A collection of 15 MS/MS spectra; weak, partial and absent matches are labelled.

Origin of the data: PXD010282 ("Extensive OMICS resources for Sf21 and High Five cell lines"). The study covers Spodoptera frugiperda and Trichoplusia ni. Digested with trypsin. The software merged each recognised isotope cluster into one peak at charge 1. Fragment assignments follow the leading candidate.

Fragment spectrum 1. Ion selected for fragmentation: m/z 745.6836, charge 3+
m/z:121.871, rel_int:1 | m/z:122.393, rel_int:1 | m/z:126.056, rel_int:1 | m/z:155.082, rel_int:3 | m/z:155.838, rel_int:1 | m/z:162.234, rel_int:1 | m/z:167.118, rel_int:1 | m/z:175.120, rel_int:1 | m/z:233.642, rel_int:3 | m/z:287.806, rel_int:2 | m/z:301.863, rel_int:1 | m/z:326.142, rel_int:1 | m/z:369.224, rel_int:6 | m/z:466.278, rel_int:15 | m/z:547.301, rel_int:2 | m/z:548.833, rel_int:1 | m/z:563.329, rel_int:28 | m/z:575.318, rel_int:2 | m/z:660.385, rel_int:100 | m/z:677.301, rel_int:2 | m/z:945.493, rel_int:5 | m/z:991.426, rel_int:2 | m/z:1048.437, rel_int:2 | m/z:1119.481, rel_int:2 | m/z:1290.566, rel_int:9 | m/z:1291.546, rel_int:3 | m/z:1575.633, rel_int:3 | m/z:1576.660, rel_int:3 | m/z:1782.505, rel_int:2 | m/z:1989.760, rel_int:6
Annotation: 155.082 int(GP), 175.120 y1, 233.642 y4²⁺, 369.224 y3, 466.278 y4, 563.329 y5, 660.385 y6, 677.301 b6, 945.493 y9, 991.426 b10, 1048.437 b11, 1119.481 b12, 1290.566 b15, 1575.633 b18
Peptide: ENAPQHGEGAGAGGGPGMPPPPPR
How sure: fairly confident
Competing matches: n/a

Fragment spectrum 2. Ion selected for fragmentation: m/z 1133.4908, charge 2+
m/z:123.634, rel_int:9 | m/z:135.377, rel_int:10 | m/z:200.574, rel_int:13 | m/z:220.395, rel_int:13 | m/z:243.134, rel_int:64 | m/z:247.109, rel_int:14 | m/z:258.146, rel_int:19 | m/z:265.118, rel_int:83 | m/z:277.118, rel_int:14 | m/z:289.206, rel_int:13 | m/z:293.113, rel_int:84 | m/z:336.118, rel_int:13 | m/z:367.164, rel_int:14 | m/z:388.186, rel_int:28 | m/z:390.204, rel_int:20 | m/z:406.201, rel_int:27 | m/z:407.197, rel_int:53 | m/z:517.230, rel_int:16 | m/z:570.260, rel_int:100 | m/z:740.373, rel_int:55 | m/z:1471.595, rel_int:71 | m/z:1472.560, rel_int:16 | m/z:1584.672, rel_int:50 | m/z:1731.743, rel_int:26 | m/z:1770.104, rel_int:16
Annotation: 243.134 int(LE), 258.146 y2-H2O, 265.118 a2, 277.118 int(EF), 293.113 b2, 388.186 b3-H2O, 390.204 int(LEF), 406.201 b3, 407.197 y3, 517.230 b4-H2O, 570.260 y4, 740.373 y6, 1471.595 y12, 1584.672 y13, 1731.743 y14
Peptide: EYLEFLDDEEDQGIYMEK
How sure: fairly confident
Competing matches: n/a

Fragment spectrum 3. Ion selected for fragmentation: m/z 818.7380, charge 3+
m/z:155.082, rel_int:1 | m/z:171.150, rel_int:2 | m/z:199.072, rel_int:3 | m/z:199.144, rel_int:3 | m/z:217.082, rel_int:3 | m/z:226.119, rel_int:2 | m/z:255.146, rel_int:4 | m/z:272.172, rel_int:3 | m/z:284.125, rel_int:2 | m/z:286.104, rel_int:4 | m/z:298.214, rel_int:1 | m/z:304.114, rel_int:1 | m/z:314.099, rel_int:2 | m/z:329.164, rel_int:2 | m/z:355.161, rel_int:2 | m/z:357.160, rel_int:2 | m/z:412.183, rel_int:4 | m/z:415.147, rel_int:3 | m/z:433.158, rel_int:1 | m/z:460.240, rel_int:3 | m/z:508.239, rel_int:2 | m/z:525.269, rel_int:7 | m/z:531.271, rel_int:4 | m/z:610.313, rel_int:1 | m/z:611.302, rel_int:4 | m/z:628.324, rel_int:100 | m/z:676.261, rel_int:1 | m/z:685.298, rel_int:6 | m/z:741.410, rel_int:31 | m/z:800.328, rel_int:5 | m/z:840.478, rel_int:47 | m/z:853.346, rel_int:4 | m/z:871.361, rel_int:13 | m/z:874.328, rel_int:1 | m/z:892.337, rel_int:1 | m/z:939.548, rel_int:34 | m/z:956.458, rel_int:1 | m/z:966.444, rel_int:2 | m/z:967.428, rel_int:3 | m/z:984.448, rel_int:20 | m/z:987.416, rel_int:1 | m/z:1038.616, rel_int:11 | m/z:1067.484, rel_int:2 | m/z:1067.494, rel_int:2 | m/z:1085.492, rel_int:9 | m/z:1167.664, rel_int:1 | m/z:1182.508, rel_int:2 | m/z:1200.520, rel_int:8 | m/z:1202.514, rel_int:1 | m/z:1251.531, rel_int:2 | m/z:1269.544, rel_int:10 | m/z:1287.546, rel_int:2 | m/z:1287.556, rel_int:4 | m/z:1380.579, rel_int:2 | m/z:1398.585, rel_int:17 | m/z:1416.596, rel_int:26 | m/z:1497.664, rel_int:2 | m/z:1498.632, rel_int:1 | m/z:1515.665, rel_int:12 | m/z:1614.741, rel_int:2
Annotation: 155.082 b2, 171.150 int(VV-CO), 199.072 int(TD-H2O), 199.144 int(VV), 217.082 int(TD), 226.119 int(PAG), 255.146 y2-NH3, 272.172 y2, 284.125 b3, 286.104 int(TDS-H2O), 298.214 int(VVV), 304.114 int(TDS), 355.161 int(PEQ), 357.160 int(PAGM), 412.183 b4, 433.158 int(TDSE), 460.240 y4, 508.239 b5-NH3, 525.269 b5, 531.271 y5, 611.302 y6-NH3, 628.324 y6, 685.298 b6, 741.410 y7, 800.328 b7, 840.478 y8, 853.346 b8-H2O, 871.361 b8, 939.548 y9, 956.458 a9, 966.444 b9-H2O, 967.428 b9-NH3, 984.448 b9, 1038.616 y10, 1067.484 b10-H2O, 1085.492 b10, 1167.664 y11, 1182.508 b11-H2O, 1200.520 b11, 1269.544 b12-H2O, 1287.556 b12, 1398.585 b13-H2O, 1416.596 b13, 1497.664 b14-H2O, 1498.632 b14-NH3, 1515.665 b14, 1614.741 b15
Peptide: GPEQLC[Carbamidomethyl]DALTDSEVVVIPAGMPR
How sure: confident
Competing matches: n/a

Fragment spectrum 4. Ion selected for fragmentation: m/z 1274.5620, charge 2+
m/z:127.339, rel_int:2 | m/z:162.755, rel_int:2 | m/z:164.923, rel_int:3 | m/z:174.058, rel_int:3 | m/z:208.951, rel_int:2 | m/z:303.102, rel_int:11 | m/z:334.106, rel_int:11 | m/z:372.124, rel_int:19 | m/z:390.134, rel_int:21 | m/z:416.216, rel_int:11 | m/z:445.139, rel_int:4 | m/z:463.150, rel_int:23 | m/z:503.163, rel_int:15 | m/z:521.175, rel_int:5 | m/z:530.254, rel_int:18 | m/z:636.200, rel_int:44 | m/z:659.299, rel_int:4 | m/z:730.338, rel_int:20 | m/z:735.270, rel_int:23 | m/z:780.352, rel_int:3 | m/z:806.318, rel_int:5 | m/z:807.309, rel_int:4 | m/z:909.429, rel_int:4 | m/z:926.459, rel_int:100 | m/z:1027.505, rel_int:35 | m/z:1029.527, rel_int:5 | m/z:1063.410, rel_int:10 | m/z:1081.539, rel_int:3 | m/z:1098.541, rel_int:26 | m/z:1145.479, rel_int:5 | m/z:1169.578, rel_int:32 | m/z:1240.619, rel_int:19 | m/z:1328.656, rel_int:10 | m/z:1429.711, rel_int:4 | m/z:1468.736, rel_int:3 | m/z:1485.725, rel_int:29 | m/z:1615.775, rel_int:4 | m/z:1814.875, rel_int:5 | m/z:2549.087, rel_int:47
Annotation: 174.058 b1, 303.102 b2, 334.106 int(SMD), 372.124 b3-H2O, 390.134 b3, 416.216 y4, 463.150 int(ESMD), 503.163 b4-H2O, 521.175 b4, 530.254 y5, 636.200 b5, 659.299 y6, 730.338 y7, 735.270 b6, 806.318 b7, 909.429 y9-NH3, 926.459 y9, 1027.505 y10, 1063.410 b9, 1098.541 y11, 1169.578 y12, 1240.619 y13, 1485.725 y16
Peptide: [Acetyl]-MESMDVAQEGTSAAATPVAENGPDK
How sure: confident
Competing matches: n/a

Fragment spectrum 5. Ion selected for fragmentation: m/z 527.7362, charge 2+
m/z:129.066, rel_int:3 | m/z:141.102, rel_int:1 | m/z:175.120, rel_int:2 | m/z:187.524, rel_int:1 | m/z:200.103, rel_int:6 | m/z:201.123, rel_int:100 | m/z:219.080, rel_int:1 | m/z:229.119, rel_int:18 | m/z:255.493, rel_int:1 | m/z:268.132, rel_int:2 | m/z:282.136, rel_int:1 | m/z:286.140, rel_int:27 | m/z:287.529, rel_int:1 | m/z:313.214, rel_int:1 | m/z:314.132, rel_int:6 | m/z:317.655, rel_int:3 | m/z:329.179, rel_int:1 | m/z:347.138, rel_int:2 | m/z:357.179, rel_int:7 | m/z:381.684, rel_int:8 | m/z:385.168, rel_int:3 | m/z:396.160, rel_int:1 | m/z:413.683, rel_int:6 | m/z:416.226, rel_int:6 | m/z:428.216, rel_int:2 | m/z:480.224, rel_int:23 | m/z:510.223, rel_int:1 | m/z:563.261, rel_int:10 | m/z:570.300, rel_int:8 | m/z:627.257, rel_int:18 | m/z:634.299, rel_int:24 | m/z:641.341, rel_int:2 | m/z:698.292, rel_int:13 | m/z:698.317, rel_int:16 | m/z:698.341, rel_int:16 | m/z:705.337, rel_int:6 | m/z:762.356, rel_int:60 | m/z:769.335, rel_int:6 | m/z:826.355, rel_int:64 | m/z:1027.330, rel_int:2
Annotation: 129.066 int(GA), 175.120 y1, 200.103 int(GAA), 201.123 a2, 219.080 int(AM[Oxidation]), 229.119 b2, 268.132 b3-H2O, 282.136 y5-CH4SO²⁺, 286.140 b3, 314.132 y5²⁺, 347.138 int(GAAM[Oxidation]), 357.179 b4, 381.684 y8-CH4SO²⁺, 385.168 y7²⁺, 413.683 y8²⁺, 416.226 y4-CH4SO, 428.216 b5, 480.224 y4, 563.261 y5-CH4SO, 627.257 y5, 634.299 y6-CH4SO, 698.292 y6, 705.337 y7-CH4SO, 762.356 y8-CH4SO, 769.335 y7, 826.355 y8
Peptide: DIGAAM[Oxidation]GTM[Oxidation]R
How sure: confident
Competing matches: n/a

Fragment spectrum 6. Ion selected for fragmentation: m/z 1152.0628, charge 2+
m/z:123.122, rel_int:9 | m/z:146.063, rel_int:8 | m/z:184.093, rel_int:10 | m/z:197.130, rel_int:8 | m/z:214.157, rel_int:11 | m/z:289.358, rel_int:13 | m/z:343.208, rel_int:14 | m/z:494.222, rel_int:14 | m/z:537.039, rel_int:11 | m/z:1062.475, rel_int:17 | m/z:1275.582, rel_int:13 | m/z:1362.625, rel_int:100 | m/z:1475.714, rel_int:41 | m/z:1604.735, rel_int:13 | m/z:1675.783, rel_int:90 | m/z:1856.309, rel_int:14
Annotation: 214.157 a2, 343.208 y3, 1062.475 y10, 1275.582 y12, 1362.625 y13, 1475.714 y14, 1604.735 y15, 1675.783 y16
Peptide: QLESAVAEISNVSEGEMSVAPR
How sure: fairly confident
Competing matches: n/a

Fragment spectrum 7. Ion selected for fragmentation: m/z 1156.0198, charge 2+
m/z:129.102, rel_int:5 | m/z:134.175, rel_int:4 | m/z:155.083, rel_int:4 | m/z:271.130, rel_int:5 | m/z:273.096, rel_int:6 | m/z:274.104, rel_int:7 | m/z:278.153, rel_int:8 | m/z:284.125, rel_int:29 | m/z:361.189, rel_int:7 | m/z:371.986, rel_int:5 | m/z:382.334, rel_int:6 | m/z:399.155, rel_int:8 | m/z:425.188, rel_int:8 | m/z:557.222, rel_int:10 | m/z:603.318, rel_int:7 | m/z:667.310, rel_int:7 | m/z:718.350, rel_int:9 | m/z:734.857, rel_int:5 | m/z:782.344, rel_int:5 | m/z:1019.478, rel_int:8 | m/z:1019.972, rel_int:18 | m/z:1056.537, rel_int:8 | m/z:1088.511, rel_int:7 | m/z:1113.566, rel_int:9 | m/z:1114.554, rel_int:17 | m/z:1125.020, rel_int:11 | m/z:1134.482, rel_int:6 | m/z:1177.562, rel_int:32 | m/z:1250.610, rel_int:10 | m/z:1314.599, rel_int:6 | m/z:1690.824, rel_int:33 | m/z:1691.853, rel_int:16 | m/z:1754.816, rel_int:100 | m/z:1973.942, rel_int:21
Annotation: 129.102 y1-H2O, 155.083 int(GP), 274.104 b3, 278.153 y2, 284.125 int(DPA), 361.189 y3-CH4SO, 399.155 int(DPAD), 425.188 y3, 557.222 b6, 603.318 y5-CH4SO, 667.310 y5, 718.350 y6-CH4SO, 782.344 y6, 1019.478 y18²⁺, 1019.972 y18²⁺ iso1, 1056.537 y9-CH4SO, 1113.566 y10-CH4SO, 1134.482 b11, 1177.562 y10, 1314.599 y11, 1690.824 y15-CH4SO, 1754.816 y15, 1973.942 y18-CH4SO
Peptide: TGDPADPNTQHGPQIDELM[Oxidation]MK
How sure: leaning
Competing matches: TGDPADPNTQHGPQIDELMM[Oxidation]K [doubtful]

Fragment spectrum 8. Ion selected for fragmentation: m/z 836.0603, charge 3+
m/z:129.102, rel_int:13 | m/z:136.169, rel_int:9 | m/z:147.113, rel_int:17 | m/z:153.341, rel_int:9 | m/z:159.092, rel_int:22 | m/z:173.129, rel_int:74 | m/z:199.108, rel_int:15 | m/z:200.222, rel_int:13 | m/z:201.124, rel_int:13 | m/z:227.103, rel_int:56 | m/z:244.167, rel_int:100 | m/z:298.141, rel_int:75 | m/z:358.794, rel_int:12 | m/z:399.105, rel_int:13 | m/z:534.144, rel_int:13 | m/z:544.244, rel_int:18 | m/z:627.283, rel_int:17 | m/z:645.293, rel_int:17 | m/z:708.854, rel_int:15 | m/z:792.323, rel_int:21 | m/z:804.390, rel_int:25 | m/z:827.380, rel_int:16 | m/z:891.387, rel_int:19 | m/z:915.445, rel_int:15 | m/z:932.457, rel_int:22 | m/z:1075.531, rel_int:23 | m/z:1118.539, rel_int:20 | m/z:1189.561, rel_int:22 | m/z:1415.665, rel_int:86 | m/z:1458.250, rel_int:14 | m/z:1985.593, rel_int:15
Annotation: 129.102 y1-H2O, 147.113 y1, 159.092 W immonium, 173.129 a2, 199.108 int(PE-CO), 201.124 b2, 227.103 int(PE), 244.167 y2, 298.141 int(PEA), 544.244 int(PEAVM[Oxidation]), 645.293 int(PEAVM[Oxidation]T), 804.390 y7, 932.457 y8, 1118.539 y9, 1189.561 y10, 1415.665 y12
Peptide: SLPEAVM[Oxidation]TM[Oxidation]VPEAWQNDVTMPK
How sure: fairly confident
Competing matches: n/a

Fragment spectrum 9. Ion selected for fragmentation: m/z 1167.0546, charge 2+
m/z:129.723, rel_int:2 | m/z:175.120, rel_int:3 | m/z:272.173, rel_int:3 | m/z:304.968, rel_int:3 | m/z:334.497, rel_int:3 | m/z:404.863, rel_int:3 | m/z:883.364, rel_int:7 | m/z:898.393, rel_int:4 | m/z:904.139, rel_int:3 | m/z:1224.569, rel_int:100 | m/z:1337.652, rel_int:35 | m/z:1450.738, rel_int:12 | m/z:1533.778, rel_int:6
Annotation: 175.120 y1, 883.364 b7, 898.393 y8, 1224.569 y12, 1337.652 y13, 1450.738 y14, 1533.778 y15-CH4SO
Peptide: LAM[Oxidation]QEFM[Oxidation]ILPTGAASFSEAMR
How sure: fairly confident
Competing matches: n/a

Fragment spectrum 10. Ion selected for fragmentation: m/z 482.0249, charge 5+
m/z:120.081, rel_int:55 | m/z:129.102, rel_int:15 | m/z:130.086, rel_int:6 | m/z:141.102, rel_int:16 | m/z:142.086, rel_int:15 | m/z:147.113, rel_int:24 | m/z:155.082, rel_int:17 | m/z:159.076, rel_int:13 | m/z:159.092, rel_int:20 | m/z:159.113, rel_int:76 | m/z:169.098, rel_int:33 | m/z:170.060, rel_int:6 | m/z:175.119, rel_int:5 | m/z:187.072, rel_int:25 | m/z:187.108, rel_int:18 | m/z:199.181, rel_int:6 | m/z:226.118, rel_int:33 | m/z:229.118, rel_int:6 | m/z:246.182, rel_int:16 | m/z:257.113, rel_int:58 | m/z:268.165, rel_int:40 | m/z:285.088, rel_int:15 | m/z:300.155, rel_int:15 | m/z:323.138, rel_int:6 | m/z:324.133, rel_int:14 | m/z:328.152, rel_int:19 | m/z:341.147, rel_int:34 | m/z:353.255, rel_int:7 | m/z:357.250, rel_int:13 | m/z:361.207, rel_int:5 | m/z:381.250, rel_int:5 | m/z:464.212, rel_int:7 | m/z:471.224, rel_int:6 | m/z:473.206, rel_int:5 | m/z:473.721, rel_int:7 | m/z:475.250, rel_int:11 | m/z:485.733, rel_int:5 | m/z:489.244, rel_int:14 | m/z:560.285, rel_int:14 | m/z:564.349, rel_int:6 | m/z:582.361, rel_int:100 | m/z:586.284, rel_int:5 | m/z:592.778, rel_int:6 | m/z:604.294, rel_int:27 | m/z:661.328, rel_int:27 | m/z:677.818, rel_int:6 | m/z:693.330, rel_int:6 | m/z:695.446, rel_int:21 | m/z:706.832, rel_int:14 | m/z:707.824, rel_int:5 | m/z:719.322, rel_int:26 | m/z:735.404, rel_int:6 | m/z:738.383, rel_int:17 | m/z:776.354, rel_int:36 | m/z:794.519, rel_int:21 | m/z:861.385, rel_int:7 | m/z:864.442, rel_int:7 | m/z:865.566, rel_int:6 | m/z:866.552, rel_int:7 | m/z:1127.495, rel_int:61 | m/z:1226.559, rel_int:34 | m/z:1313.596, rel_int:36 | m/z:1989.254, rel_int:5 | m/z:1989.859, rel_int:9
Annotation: 120.081 F immonium, 129.102 y1-H2O, 130.086 y1-NH3, 147.113 y1, 159.113 a2, 169.098 b2-H2O, 187.108 b2, 246.182 y2, 324.133 int(ADH), 361.207 y3, 475.250 y4, 586.284 y5-H2O, 592.778 b11²⁺, 604.294 y5, 706.832 b13²⁺, 719.322 y6, 1313.596 b12
Peptide: SVADHLGTEHHEVQFDENDVK
How sure: confident
Competing matches: n/a

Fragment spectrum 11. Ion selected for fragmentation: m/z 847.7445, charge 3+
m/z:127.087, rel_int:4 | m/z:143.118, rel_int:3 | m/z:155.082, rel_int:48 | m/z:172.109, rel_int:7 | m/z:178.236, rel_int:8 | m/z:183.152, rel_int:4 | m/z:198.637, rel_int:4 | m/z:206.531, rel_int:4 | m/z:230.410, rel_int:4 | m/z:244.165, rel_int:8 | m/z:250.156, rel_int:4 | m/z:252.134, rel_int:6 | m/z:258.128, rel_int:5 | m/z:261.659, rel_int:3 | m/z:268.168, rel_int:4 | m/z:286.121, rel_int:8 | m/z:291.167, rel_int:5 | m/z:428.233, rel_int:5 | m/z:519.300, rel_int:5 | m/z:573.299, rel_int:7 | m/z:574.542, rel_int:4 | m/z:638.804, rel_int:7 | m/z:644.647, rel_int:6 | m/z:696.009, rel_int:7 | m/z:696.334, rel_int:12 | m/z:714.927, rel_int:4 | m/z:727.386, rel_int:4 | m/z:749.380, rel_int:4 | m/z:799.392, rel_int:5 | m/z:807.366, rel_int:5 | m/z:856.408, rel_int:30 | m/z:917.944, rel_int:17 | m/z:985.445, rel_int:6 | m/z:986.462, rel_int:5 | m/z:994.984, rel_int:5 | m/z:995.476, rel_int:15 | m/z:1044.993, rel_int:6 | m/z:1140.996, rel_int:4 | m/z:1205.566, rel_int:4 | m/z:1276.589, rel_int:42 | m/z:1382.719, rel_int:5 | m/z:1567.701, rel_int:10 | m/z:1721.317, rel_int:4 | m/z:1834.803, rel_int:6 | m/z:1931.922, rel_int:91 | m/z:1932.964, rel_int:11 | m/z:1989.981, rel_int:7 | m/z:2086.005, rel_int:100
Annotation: 127.087 int(PG-CO), 143.118 a2, 155.082 int(PG), 250.156 b3-H2O, 252.134 int(PGP), 268.168 b3, 286.121 int(PGM), 291.167 y3, 573.299 y6, 638.804 y13²⁺, 799.392 y8, 856.408 y9, 917.944 y19²⁺, 985.445 y10, 986.462 y21-NH3²⁺, 994.984 y21²⁺, 1276.589 y13, 1567.701 y16, 1931.922 y20, 2086.005 y22
Peptide: GIPGMPGPPGISGFPGHEGPEGPQGSK
How sure: fairly confident
Competing matches: n/a

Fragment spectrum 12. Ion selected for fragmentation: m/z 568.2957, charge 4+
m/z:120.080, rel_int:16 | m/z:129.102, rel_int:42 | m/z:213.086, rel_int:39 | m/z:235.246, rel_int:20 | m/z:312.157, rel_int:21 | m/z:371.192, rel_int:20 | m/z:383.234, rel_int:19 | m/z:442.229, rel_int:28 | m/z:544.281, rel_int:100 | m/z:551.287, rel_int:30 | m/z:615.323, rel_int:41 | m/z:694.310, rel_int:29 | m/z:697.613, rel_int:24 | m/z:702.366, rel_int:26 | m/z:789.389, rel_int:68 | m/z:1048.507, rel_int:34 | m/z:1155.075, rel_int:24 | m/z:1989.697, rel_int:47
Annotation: 213.086 int(PD), 312.157 int(PDV), 371.192 int(DLAA), 544.281 y5, 615.323 y6, 789.389 y8, 1048.507 y11
Peptide: VDLAAALASPDVVSTASSASNAPR
How sure: tentative
Competing matches: n/a

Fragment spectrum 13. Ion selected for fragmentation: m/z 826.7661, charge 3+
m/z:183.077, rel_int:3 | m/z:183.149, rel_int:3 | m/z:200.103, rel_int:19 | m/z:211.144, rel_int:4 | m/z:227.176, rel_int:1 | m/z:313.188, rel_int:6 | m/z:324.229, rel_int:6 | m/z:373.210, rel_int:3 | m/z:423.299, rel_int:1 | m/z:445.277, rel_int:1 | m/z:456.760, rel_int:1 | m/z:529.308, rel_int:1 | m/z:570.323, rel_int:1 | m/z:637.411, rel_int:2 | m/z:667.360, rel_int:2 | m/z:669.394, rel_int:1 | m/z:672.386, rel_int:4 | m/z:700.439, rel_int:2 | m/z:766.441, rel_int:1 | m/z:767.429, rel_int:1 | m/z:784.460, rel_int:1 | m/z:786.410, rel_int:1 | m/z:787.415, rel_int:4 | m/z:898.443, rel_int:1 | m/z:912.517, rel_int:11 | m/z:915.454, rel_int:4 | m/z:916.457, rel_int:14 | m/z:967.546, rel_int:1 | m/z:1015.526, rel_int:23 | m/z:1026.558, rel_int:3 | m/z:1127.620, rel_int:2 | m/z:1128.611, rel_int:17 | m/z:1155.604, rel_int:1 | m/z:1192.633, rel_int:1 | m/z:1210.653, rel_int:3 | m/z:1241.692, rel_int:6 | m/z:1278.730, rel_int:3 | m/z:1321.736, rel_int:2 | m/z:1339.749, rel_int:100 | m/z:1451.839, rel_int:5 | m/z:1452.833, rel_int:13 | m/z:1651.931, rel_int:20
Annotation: 227.176 b2, 445.277 y4, 456.760 y9²⁺, 570.323 b5, 700.439 y7, 766.441 b7-H2O, 767.429 b7-NH3, 784.460 b7, 898.443 y17²⁺, 912.517 y9, 1026.558 y10, 1155.604 y11, 1192.633 b11-NH3
Peptide: LLNTQITPAEQNENPDAAIQAVK
How sure: fairly confident
Competing matches: n/a

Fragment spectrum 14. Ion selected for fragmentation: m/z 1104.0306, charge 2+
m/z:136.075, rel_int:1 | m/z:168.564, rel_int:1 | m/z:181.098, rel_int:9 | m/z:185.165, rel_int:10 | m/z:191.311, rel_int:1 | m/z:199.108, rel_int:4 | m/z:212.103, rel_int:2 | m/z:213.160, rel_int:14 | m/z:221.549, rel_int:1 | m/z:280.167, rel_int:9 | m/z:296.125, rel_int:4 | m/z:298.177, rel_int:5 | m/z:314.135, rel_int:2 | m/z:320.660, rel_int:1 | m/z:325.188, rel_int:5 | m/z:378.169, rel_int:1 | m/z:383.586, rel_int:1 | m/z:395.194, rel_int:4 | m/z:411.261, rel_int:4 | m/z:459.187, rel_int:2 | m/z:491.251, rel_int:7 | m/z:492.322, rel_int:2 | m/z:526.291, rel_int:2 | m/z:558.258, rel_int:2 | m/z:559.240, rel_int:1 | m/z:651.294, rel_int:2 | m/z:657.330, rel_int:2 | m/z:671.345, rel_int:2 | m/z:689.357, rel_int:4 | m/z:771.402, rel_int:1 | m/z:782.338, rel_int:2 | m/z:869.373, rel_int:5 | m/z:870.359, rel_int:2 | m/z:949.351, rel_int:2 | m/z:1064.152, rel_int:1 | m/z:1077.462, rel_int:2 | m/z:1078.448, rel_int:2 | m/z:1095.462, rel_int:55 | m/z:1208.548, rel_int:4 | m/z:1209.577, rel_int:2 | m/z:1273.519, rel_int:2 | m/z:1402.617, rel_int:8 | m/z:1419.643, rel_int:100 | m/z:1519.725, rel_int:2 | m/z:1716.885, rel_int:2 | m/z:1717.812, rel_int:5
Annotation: 136.075 Y immonium, 181.098 int(PT-H2O), 185.165 a2, 199.108 int(PT), 212.103 int(PN), 213.160 b2, 280.167 int(PTV-H2O), 296.125 int(DPT-H2O), 298.177 int(PTV), 314.135 int(DPT), 325.188 int(PNI), 378.169 int(VYD), 491.251 b4, 651.294 y6, 671.345 b6-H2O, 689.357 b6, 782.338 y7, 869.373 y8, 1077.462 y10-H2O, 1078.448 y10-NH3, 1095.462 y10, 1208.548 y11, 1402.617 y13-NH3, 1419.643 y13
Peptide: IVYDPTVPNIPESMNTSSDK
How sure: fairly confident
Competing matches: n/a

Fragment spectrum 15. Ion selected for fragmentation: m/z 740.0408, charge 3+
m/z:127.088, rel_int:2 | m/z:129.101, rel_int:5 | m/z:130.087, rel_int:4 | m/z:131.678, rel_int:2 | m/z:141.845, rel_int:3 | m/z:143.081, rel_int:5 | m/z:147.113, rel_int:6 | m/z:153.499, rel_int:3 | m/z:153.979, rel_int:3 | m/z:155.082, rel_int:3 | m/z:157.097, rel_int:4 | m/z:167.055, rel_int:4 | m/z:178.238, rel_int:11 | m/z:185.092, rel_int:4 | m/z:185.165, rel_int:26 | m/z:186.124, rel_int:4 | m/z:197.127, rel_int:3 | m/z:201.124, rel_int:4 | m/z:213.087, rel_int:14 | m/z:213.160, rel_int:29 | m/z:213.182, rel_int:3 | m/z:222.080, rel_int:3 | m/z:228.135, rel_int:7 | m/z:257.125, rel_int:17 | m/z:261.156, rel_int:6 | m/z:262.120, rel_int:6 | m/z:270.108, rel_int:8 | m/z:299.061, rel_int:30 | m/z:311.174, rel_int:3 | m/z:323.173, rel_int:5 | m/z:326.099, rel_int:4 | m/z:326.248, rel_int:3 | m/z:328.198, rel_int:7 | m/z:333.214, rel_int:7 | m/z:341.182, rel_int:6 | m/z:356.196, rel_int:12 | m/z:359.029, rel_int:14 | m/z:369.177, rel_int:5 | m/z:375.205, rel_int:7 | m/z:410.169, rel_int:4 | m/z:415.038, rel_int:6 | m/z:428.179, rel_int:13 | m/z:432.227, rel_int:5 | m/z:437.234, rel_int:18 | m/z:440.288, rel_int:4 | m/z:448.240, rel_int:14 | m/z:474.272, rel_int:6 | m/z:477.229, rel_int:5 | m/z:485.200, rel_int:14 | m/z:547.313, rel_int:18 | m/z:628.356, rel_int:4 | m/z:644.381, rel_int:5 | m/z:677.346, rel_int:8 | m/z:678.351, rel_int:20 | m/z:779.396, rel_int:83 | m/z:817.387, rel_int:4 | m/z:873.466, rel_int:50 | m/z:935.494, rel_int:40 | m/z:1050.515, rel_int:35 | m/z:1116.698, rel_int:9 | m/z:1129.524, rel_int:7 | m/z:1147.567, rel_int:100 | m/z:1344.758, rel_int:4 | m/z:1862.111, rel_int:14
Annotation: 127.088 int(GP-CO), 129.101 y1-H2O, 130.087 y1-NH3, 147.113 y1, 155.082 int(GP), 157.097 int(GV), 185.092 int(PS), 185.165 a2, 201.124 int(VT), 213.087 int(DP), 213.160 b2, 228.135 int(IN), 262.120 int(NF), 270.108 int(PDG), 326.248 b3, 333.214 y3, 369.177 int(PDGV), 375.205 int(INF), 428.179 int(PSQD), 432.227 int(INFG), 440.288 b4, 448.240 y4, 474.272 int(VINF), 547.313 y5, 644.381 b6, 678.351 y6, 779.396 y7, 935.494 y9, 1050.515 y10, 1147.567 y11
Peptide: LVINFGPSQDPDGVTMVDSVK
How sure: confident
Competing matches: n/a